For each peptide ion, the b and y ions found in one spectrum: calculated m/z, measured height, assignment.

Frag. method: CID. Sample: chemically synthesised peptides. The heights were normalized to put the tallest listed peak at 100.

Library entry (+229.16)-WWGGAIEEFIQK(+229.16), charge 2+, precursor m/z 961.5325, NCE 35
(376.2757 32) (y1+)
(416.2495 48) (b1+)
(504.3343 37) (y2+)
(602.3289 34) (b2+)
(617.4184 25) (y3+)
(659.3503 21) (b3+)
(660.8717 4) (y10++)
(716.3718 23) (b4+)
(753.9113 2) (y11++)
(764.4868 48) (y4+)
(787.4089 54) (b5+)
(893.5294 45) (y5+)
(900.4929 47) (b6+)
(1022.5720 59) (y6+)
(1029.5355 42) (b7+)
(1135.6560 39) (y7+)
(1158.5781 49) (b8+)
(1206.6931 18) (y8+)
(1263.7146 33) (y9+)
(1305.6465 42) (b9+)
(1320.7361 100) (y10+)
(1418.7306 41) (b10+)
(1506.8154 93) (y11+)
(1546.7892 31) (b11+)

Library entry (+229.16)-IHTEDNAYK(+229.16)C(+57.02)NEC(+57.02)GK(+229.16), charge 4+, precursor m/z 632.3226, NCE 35
(240.6602 3) (b2++)
(291.1841 6) (b3++)
(297.1676 9) (y3++)
(343.2543 8) (b1+)
(355.7054 16) (b4++)
(376.2757 9) (y1+)
(413.2188 36) (b5++)
(418.7103 3) (y5++)
(433.2972 64) (y2+)
(451.9055 2) (y7+++)
(470.2403 67) (b6++)
(480.3132 21) (b2+)
(498.7256 10) (y6++)
(505.7589 95) (b7++)
(506.2599 93) (y8+++)
(510.9487 56) (b9+++)
(529.9390 8) (y9+++)
(564.2923 16) (b10+++)
(567.9533 8) (y10+++)
(581.3608 8) (b3+)
(587.2905 30) (b8++)
(593.3278 80) (y3+)
(602.3066 30) (b11+++)
(606.2956 3) (y11+++)
(645.3208 66) (b12+++)
(649.3098 1) (y12+++)
(677.3546 95) (y7++)
(682.9924 16) (y13+++)
(698.6644 37) (b13+++)
(710.4034 7) (b4+)
(717.6715 5) (b14+++)
(722.3704 17) (y4+)
(728.6786 2) (y14+++)
(758.8862 100) (y8++)
(765.9195 23) (b9++)
(794.4048 30) (y9++)
(825.4304 8) (b5+)
(836.4134 9) (y5+)
(845.9348 14) (b10++)
(851.4263 31) (y10++)
(902.9562 15) (b11++)
(908.9398 35) (y11++)
(939.4733 7) (b6+)
(967.4775 20) (b12++)
(973.4611 2) (y12++)
(996.4440 13) (y6+)
(1010.5104 12) (b7+)
(1173.5737 2) (b8+)

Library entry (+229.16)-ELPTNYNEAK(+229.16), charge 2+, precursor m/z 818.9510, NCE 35
(359.2128 47) (b1+)
(376.2757 12) (y1+)
(447.3128 24) (y2+)
(472.2969 49) (b2+)
(569.3496 2) (b3+)
(576.3555 7) (y3+)
(583.3062 4) (y8++)
(639.8482 4) (y9++)
(670.3973 3) (b4+)
(690.3984 12) (y4+)
(784.4402 10) (b5+)
(853.4617 14) (y5+)
(947.5035 9) (b6+)
(967.5046 10) (y6+)
(1061.5465 8) (b7+)
(1068.5522 6) (y7+)
(1165.6051 100) (y8+)
(1190.5891 15) (b8+)
(1261.6262 8) (b9+)
(1278.6891 20) (y9+)

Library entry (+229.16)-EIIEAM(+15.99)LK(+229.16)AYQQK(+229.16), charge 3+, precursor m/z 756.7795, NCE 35
(359.2128 36) (b1+)
(376.2757 36) (y1+)
(472.2969 36) (b2+)
(504.3343 21) (y2+)
(585.3809 21) (b3+)
(612.3793 29) (y6++)
(632.3929 29) (y3+)
(668.9213 21) (y7++)
(701.9226 57) (b8++)
(714.4235 43) (b4+)
(737.4412 100) (b9++)
(742.4390 64) (y8++)
(777.9575 36) (y9++)
(785.4606 14) (b5+)
(795.4562 43) (y4+)
(818.9728 14) (b10++)
(842.4788 36) (y10++)
(866.4933 57) (y5+)
(883.0021 29) (b11++)
(899.0209 21) (y11++)
(947.0314 21) (b12++)
(955.5629 36) (y12++)

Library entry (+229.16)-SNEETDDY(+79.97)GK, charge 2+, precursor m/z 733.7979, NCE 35
(317.2022 3) (b1+)
(431.2452 12) (b2+)
(447.1639 69) (y3+)
(518.6790 2) (y8++)
(560.2878 29) (b3+)
(562.1909 63) (y4+)
(575.7004 12) (y9++)
(677.2178 13) (y5+)
(689.3303 85) (b4+)
(778.2655 22) (y6+)
(790.3781 23) (b5+)
(905.4050 100) (b6+)
(907.3081 7) (y7+)
(1020.4319 93) (b7+)
(1036.3507 4) (y8+)
(1150.3936 9) (y9+)
(1263.4615 27) (b8+)
(1320.4830 28) (b9+)

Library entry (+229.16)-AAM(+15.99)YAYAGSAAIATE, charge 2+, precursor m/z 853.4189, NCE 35
(301.2073 7) (b1+)
(320.1452 13) (y3+)
(372.2444 7) (b2+)
(433.2293 20) (y4+)
(504.2664 20) (y5+)
(519.2798 7) (b3+)
(575.3035 13) (y6+)
(662.3356 33) (y7+)
(682.3431 13) (b4+)
(719.3570 27) (y8+)
(753.3802 53) (b5+)
(790.3941 47) (y9+)
(916.4436 80) (b6+)
(953.4575 27) (y10+)
(987.4807 67) (b7+)
(1024.4945 7) (y11+)
(1044.5022 20) (b8+)
(1131.5342 27) (b9+)
(1202.5713 60) (b10+)
(1273.6084 100) (b11+)
(1386.6925 93) (b12+)
(1457.7296 13) (b13+)

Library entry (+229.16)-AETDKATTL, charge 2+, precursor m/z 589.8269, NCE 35
(233.1496 20) (y2+)
(473.7558 60) (b7++)
(524.2796 100) (b8++)
(533.3293 60) (y5+)
(774.4195 20) (b5+)
(845.4566 40) (b6+)
(946.5043 60) (b7+)

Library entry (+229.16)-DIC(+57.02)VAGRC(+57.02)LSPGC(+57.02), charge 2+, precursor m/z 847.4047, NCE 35
(333.1227 45) (y3+)
(345.1971 57) (b1+)
(420.1548 12) (y4+)
(458.2812 20) (b2+)
(501.2736 16) (b7++)
(581.2889 20) (b8++)
(618.3119 40) (b3+)
(637.8310 27) (b9++)
(675.3098 3) (y12++)
(681.3470 100) (b10++)
(693.2695 2) (y6+)
(717.3802 37) (b4+)
(729.8734 7) (b11++)
(758.3841 71) (b12++)
(788.4174 42) (b5+)
(906.3920 40) (y8+)
(977.4291 53) (y9+)
(1001.5400 13) (b7+)
(1076.4976 29) (y10+)
(1161.5706 4) (b8+)
(1236.5282 46) (y11+)
(1274.6547 23) (b9+)
(1349.6123 55) (y12+)
(1361.6868 64) (b10+)
(1515.7610 3) (b12+)

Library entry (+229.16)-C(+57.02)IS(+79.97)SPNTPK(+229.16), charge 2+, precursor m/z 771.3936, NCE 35
(376.2757 18) (y1+)
(390.2009 11) (b1+)
(473.3285 100) (y2+)
(503.2849 9) (b2+)
(574.3762 9) (y3+)
(670.2833 4) (b3+)
(688.4191 7) (y4+)
(757.3153 4) (b4+)
(785.4719 21) (y5+)
(854.3681 6) (b5+)
(872.5039 49) (y6+)
(968.4110 3) (b6+)
(1039.5022 4) (y7+)
(1069.4586 7) (b7+)
(1152.5863 3) (y8+)
(1166.5115 3) (b8+)

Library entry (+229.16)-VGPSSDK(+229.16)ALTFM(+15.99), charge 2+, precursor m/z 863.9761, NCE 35
(313.1216 1) (y2+)
(329.2386 9) (b1+)
(386.2601 8) (b2+)
(565.3345 8) (b7++)
(570.3448 2) (b4+)
(600.8531 12) (b8++)
(622.8234 5) (y9++)
(657.3769 60) (b5+)
(671.3497 2) (y10++)
(699.8605 7) (y11++)
(707.9189 58) (b10++)
(772.4039 100) (b6+)
(781.4531 75) (b11++)
(955.5484 29) (y6+)
(1070.5753 2) (y7+)
(1129.6617 2) (b7+)
(1157.6074 2) (y8+)
(1200.6989 4) (b8+)
(1313.7830 6) (b9+)
(1341.6921 5) (y10+)
(1398.7136 14) (y11+)
(1414.8306 1) (b10+)

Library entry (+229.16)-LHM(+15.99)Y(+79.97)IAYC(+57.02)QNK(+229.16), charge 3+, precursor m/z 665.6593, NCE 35
(309.6923 4) (y3++)
(314.1779 2) (b3++)
(343.2543 7) (b1+)
(376.2757 25) (y1+)
(389.7076 16) (y4++)
(435.6927 17) (b4++)
(471.2393 25) (y5++)
(480.3132 4) (b2+)
(490.3187 34) (y2+)
(492.2348 35) (b5++)
(506.7578 3) (y6++)
(527.7534 100) (b6++)
(563.2999 4) (y7++)
(609.2850 34) (b7++)
(618.3773 43) (y3+)
(627.3486 15) (b3+)
(684.8146 1) (y8++)
(689.3004 17) (b8++)
(753.3297 23) (b9++)
(758.3323 3) (y9++)
(778.4079 32) (y4+)
(810.3511 21) (b10++)
(826.8618 4) (y10++)
(870.3782 4) (b4+)
(941.4712 16) (y5+)
(983.4623 5) (b5+)
(1012.5084 8) (y6+)
(1054.4994 19) (b6+)
(1217.5627 13) (b7+)

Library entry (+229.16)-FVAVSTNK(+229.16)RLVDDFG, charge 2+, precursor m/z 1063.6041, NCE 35
(377.2386 5) (b1+)
(476.3070 5) (b2+)
(547.3442 6) (b3+)
(646.4125 6) (b4+)
(697.3855 1) (y10++)
(731.4507 3) (b9++)
(733.4446 3) (b5+)
(740.9015 1) (y11++)
(787.9928 4) (b10++)
(821.4152 2) (y7+)
(825.9543 2) (y13++)
(834.4922 1) (b6+)
(837.5270 9) (b11++)
(875.4885 6) (y14++)
(895.0405 84) (b12++)
(948.5352 2) (b7+)
(952.5539 100) (b13++)
(1026.0881 13) (b14++)
(1178.6731 2) (y8+)
(1292.7161 1) (y9+)
(1305.7931 1) (b8+)
(1393.7637 2) (y10+)
(1480.7958 5) (y11+)
(1579.8641 2) (y12+)
(1650.9012 3) (y13+)
(1749.9696 3) (y14+)

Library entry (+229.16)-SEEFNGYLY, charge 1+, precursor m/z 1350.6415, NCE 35
(446.2448 5) (b2+)
(575.2874 14) (b3+)
(722.3558 13) (b4+)
(836.3987 25) (b5+)
(893.4202 28) (b6+)
(1056.4835 100) (b7+)
(1169.5676 90) (b8+)